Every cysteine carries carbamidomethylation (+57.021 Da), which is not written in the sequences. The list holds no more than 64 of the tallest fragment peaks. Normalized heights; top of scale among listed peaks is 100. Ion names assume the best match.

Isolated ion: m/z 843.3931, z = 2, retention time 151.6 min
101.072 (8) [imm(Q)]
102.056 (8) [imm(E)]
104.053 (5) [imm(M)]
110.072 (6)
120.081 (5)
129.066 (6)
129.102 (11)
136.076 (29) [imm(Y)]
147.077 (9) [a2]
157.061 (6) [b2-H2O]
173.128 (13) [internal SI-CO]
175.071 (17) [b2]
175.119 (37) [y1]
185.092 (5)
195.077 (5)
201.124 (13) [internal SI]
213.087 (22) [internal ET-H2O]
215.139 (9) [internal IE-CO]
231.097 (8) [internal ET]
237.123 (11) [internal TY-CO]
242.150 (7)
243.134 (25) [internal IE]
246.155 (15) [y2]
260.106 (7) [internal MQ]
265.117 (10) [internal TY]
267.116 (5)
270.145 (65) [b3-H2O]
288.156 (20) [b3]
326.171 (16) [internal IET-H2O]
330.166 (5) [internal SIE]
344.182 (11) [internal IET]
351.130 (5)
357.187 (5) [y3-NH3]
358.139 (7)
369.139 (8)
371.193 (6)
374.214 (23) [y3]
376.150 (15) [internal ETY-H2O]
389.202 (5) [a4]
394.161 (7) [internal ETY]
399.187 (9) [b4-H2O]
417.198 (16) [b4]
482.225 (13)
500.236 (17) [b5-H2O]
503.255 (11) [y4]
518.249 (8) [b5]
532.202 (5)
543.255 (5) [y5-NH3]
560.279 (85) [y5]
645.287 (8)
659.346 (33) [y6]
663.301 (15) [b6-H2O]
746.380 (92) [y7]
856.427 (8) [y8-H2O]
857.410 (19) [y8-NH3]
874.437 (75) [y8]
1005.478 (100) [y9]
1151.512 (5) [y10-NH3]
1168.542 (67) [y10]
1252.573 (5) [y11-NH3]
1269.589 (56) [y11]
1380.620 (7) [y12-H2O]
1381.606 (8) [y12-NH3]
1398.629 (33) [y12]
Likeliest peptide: SSIETYMQSVGEQAR
Est. probability: 0.99
Lower-ranked matches: none in contention
Calculated mass: 1684.7726 Da
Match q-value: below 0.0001
Protein match: Gamma-glutamyl phosphate reductase (proA, Q7WH30)
Residues: 2-16
Species: Bordetella bronchiseptica
Residues the ladder does not order: none

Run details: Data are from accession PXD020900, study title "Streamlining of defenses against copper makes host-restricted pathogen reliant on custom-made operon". Derived from Bordetella bronchiseptica. Recorded for this sample: material: cells; medium: Stainer-Scholte medium. The proteins underwent trypsin digestion. Data acquired on Q Exactive.